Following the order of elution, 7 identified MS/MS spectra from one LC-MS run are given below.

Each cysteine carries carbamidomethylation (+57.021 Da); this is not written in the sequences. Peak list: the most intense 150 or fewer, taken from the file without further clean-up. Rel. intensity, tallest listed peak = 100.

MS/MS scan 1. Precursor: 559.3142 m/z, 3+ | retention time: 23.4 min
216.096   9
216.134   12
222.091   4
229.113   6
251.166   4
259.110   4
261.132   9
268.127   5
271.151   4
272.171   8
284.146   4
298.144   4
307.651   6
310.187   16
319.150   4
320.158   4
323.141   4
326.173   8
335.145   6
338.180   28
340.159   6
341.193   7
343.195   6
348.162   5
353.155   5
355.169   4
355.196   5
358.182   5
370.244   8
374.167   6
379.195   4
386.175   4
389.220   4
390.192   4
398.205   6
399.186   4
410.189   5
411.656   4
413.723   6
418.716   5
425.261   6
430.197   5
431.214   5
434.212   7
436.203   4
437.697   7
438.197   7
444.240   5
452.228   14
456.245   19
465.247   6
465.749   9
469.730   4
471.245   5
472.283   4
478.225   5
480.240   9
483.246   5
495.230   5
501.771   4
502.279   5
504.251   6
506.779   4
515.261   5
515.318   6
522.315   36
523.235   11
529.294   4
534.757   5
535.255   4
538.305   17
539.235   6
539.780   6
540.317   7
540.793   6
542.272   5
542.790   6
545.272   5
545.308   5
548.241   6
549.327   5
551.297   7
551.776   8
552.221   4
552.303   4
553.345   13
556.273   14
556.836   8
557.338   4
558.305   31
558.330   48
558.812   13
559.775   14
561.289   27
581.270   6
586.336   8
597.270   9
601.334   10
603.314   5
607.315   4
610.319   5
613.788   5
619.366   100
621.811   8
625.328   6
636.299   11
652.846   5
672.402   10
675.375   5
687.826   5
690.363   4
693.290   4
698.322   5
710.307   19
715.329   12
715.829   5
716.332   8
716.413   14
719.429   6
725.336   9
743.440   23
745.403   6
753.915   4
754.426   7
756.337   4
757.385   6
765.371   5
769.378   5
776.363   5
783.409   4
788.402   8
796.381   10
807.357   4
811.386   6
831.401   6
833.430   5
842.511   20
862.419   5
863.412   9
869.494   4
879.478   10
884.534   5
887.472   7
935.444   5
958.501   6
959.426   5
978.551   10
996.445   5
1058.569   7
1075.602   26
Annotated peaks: 425.261 -> y3 +HLR | 522.315 -> y4 +P | 619.366 -> y5 +P | 310.187 -> y5^2+ | 978.551 -> y8 +PYV | 1075.602 -> y9 +P | 538.305 -> y9^2+ | 601.334 -> b6 | 958.501 -> b9 +PPY | 1058.569 -> y9-NH3 | 389.220 -> b8-H2O^2+
Best candidate: AVSQSKPPYVPPHLR [90%]
Modified residues: none | Theoretical neutral mass: 1674.9206 Da | Order not shown by the fragments: A1-K6, P8-Y9, H13-R15

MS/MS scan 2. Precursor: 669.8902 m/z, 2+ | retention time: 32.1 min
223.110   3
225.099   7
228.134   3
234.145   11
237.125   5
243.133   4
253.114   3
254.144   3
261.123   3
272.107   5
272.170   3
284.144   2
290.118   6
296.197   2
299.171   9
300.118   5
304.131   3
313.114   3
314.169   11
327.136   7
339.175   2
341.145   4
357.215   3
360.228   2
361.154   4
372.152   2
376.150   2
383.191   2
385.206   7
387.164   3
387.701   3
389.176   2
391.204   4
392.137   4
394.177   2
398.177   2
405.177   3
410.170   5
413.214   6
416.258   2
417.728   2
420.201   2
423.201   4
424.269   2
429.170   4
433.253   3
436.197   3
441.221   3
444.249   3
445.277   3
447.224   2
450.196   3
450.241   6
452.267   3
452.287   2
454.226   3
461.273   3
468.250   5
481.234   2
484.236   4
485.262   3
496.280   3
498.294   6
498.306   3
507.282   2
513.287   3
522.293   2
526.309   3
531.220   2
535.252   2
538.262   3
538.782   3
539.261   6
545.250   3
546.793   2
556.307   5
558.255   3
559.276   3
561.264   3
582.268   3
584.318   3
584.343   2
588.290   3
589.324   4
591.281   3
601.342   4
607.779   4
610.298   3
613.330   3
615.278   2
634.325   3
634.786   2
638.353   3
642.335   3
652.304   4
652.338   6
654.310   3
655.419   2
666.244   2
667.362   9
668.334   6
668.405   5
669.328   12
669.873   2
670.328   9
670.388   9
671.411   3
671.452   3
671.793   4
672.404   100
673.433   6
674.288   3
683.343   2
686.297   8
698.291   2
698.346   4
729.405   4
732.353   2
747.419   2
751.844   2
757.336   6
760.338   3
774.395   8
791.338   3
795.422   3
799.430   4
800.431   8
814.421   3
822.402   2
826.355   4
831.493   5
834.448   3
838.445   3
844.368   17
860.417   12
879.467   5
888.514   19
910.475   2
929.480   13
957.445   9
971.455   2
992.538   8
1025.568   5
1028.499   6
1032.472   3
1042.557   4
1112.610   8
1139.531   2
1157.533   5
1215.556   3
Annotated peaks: 234.145 -> y2 +SK | 461.273 -> y4 +NL | 831.493 -> y8 | 416.258 -> y8^2+ | 888.514 -> y9 +G | 1025.568 -> y10 +H | 513.287 -> y10^2+ | 1112.610 -> y11 +S | 652.338 -> b7 | 992.538 -> b10 +LLN | 444.249 -> y4-NH3 | 296.197 -> b3-H2O | 433.253 -> b4-H2O | 634.325 -> b7-H2O | 747.419 -> b8-H2O
Best candidate: LISHGGSLLNLSK [90%]
Modified residues: none | Theoretical neutral mass: 1337.7667 Da | Source protein: Probable nucleolar protein 5-2 (NOP5-2, Q9MAB3) | Order not shown by the fragments: G6-S7, S12-K13

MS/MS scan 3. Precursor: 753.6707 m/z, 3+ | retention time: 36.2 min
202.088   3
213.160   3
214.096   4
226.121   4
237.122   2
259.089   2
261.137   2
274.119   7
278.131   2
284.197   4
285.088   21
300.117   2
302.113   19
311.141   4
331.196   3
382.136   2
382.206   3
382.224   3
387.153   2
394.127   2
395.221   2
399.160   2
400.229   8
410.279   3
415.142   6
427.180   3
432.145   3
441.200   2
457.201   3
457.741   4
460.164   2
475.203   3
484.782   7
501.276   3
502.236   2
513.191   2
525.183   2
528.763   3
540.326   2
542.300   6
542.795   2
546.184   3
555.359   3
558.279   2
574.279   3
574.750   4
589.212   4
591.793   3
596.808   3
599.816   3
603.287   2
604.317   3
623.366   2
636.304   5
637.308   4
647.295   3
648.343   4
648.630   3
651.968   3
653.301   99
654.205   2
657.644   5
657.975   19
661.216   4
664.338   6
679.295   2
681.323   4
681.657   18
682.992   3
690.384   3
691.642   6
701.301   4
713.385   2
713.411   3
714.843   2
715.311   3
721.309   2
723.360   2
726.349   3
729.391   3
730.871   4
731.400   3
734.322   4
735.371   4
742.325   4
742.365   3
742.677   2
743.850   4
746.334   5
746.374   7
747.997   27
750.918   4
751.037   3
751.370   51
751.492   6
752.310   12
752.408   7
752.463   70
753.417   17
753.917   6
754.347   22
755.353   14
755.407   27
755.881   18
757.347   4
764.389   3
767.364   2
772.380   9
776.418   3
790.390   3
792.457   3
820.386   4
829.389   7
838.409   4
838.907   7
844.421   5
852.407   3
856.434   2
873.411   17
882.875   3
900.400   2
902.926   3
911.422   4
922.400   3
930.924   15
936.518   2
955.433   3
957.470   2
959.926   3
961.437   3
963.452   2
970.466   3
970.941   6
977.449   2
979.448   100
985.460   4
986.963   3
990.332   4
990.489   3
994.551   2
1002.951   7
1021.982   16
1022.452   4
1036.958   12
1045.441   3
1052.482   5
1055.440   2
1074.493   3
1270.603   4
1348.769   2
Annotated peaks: 484.782 -> y8^2+ | 542.300 -> y9^2+ +D | 599.816 -> y10^2+ +D | 772.380 -> y13^2+ +MDV | 873.411 -> y15^2+ +SD | 930.924 -> y16^2+ +D | 979.448 -> y17^2+ +P | 653.301 -> y17^3+ | 1036.958 -> y18^2+ +D | 691.642 -> y18^3+ | 302.113 -> b2 +WD | 922.400 -> y16-NH3^2+ | 970.941 -> y17-NH3^2+ | 274.119 -> a2 | 747.997 -> precursor-NH3^3+ | 300.117 -> int. PDS | 400.229 -> int. DRK | 546.184 -> int. PDSDM | 661.216 -> int. PDSDMD
Best candidate: WDPDSDMDVDDDRKPIPSR [90%]
Modified residues: none | Theoretical neutral mass: 2257.9910 Da | Order not shown by the fragments: S5-D6, M7-V9, D12-R19

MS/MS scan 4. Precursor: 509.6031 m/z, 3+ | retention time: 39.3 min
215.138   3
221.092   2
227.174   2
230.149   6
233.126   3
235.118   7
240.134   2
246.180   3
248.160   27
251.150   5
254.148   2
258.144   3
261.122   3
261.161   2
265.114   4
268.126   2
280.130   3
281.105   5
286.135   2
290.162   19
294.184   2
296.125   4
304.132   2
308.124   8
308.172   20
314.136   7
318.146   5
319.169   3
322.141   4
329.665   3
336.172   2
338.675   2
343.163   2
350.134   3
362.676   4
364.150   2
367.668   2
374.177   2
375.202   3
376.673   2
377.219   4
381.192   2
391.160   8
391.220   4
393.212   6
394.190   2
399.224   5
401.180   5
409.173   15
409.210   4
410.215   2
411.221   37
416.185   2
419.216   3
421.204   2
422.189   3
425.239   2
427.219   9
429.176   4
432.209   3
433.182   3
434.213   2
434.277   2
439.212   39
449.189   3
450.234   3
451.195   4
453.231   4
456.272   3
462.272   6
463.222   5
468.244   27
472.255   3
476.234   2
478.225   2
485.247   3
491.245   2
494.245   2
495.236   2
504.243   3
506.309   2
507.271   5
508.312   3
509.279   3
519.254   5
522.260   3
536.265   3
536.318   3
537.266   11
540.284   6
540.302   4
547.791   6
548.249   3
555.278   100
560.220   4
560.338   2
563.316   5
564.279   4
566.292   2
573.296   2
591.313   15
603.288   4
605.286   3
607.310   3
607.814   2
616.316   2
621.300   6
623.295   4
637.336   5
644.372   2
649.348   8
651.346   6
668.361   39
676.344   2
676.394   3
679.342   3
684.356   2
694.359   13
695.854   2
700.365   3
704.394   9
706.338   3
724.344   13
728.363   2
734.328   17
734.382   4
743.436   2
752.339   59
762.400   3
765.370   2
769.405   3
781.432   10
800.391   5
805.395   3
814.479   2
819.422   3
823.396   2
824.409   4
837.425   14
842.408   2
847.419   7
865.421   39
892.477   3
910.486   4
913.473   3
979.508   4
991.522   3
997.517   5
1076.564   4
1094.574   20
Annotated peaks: 246.180 -> y2 +VK | 377.219 -> y3 +M | 540.284 -> y4 +Y | 637.336 -> y5 +P | 319.169 -> y5^2+ | 694.359 -> y6 +G | 823.396 -> y7 +E | 462.272 -> b4 | 591.313 -> b5 +E | 704.394 -> b6 +L | 805.395 -> y7-H2O | 573.296 -> b5-H2O | 485.247 -> b9-H2O^2+ | 434.277 -> a4 | 563.316 -> a5
Best candidate: KLGYELEGPYMVK [90%]
Modified residues: none | Theoretical neutral mass: 1525.7851 Da | Order not shown by the fragments: K1-Y4, V12-K13

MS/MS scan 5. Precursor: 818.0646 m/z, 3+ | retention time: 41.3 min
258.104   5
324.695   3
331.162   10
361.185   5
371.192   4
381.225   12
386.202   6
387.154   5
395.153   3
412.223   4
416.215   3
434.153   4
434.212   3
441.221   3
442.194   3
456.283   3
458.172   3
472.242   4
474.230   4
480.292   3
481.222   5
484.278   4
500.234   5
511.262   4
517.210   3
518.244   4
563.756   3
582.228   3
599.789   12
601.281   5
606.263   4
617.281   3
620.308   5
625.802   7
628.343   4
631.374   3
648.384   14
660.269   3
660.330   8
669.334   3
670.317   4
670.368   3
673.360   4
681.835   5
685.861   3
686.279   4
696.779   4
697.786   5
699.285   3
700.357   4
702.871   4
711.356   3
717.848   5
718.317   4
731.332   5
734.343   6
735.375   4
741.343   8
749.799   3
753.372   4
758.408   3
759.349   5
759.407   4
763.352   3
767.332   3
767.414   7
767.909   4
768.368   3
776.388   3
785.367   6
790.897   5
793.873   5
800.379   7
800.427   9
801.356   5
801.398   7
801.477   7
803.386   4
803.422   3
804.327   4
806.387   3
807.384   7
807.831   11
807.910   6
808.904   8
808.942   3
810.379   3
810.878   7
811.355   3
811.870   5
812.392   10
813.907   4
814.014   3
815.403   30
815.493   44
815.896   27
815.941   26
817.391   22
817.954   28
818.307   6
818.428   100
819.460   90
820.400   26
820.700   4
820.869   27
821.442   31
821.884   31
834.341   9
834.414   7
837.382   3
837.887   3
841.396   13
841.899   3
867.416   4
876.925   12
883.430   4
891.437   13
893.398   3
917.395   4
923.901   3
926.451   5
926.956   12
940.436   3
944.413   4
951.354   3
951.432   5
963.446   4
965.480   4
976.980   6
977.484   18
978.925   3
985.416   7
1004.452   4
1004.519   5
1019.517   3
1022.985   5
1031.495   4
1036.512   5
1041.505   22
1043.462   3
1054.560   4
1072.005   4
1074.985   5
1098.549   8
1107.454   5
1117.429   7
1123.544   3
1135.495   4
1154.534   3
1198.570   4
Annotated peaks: 381.225 -> y3 +PHK | 480.292 -> y4 +V | 648.384 -> y6 +PA | 324.695 -> y6^2+ | 965.480 -> y9 +EGM | 741.343 -> y13^2+ | 841.396 -> y15^2+ +TV | 876.925 -> y16^2+ +A | 926.451 -> y17^2+ +V | 976.980 -> y18^2+ +T | 1041.505 -> y19^2+ +E | 258.104 -> b3 +AGE | 371.192 -> b4 +L | 500.234 -> b5 +E | 601.281 -> b6 +T | 700.357 -> b7 +V | 837.382 -> b16^2+ | 951.432 -> b18^2+ +MP | 753.372 -> b8-H2O | 472.242 -> a5 | 812.392 -> precursor-NH3^3+ | 837.887 -> b16^2+ M+1 | 841.899 -> y15^2+ M+1
Best candidate: AGELETVATVHSYEEGMPAVPHK [99%]
Modified residues: none | Theoretical neutral mass: 2451.1740 Da | Order not shown by the fragments: A1-E3, T9-V10, H11-E14, E15-G16, P21-K23

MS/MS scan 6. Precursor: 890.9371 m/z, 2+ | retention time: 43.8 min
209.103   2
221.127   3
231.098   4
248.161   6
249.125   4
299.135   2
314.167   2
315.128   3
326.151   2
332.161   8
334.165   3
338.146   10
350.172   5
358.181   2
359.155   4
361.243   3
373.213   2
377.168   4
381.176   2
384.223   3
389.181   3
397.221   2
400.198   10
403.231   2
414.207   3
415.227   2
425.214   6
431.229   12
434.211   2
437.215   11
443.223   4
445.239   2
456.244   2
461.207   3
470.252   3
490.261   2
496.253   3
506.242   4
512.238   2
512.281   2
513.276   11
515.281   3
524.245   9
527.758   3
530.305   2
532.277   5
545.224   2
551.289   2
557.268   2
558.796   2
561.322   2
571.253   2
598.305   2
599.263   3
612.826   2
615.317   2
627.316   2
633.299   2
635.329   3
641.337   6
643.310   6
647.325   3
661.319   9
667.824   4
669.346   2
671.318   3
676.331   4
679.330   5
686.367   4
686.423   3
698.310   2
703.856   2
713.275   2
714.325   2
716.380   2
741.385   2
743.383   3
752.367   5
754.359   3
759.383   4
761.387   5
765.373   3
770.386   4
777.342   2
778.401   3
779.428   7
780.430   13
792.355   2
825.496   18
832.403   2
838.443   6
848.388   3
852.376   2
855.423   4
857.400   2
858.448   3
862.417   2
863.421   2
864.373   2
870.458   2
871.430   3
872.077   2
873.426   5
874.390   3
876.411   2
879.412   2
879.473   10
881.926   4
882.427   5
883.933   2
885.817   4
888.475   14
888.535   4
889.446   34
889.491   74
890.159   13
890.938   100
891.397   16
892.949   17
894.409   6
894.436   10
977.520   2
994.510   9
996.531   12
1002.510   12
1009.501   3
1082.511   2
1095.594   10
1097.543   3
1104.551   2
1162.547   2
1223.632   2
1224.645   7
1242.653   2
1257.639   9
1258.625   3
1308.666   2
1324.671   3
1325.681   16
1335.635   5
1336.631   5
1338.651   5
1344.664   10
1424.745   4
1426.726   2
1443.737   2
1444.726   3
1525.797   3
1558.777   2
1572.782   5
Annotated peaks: 686.423 -> y6 | 1257.639 -> y11 | 1344.664 -> y12 +S | 1443.737 -> y13 +V | 1572.782 -> y14 +E | 855.423 -> y15^2+ +H | 209.103 -> b2 +AH | 338.146 -> b3 +E | 437.215 -> b4 +V | 524.245 -> b5 +S | 1426.726 -> y13-NH3 | 506.242 -> b5-H2O | 496.253 -> a5 | 881.926 -> precursor-H2O^2+ | 882.427 -> precursor-NH3^2+ | 890.938 -> precursor^2+
Best candidate: AHEVSPEDETIADVLR [90%]
Modified residues: none | Theoretical neutral mass: 1779.8639 Da | Order not shown by the fragments: P6-T10, I11-R16

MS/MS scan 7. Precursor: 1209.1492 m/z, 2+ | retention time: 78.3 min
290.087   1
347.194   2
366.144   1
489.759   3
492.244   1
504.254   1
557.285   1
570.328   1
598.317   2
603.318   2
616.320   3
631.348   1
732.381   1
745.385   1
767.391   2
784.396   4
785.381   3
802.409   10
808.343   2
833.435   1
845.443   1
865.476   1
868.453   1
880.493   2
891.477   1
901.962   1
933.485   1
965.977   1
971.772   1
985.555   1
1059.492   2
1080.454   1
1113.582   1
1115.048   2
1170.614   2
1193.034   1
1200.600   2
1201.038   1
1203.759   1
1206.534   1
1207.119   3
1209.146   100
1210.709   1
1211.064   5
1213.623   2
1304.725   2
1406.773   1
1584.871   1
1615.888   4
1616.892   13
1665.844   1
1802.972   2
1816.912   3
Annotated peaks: 732.381 -> y6 | 833.435 -> y7 +T | 1304.725 -> y12 | 1615.888 -> y15 +PIT | 616.320 -> b6 | 802.409 -> b7 +W | 1113.582 -> b10 +PIT | 1170.614 -> b11 +G | 1584.871 -> b15 | 598.317 -> b6-H2O | 784.396 -> b7-H2O | 785.381 -> b7-NH3 | 1209.146 -> precursor^2+
Best candidate: INSSTLWPITGLTSLTELDLSR [90%]
Modified residues: none | Theoretical neutral mass: 2416.2850 Da | Order not shown by the fragments: I1-L6, P8-T10, L12-L15, E17-R22

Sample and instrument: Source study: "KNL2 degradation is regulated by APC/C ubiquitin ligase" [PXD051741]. The biological source of the sample is Arabidopsis thaliana. Sample conditions: extract: IgG bead affinity purification, in-gel tryptic digest. Proteins were cut into peptides with trypsin. What were the spectra measured on? maXis.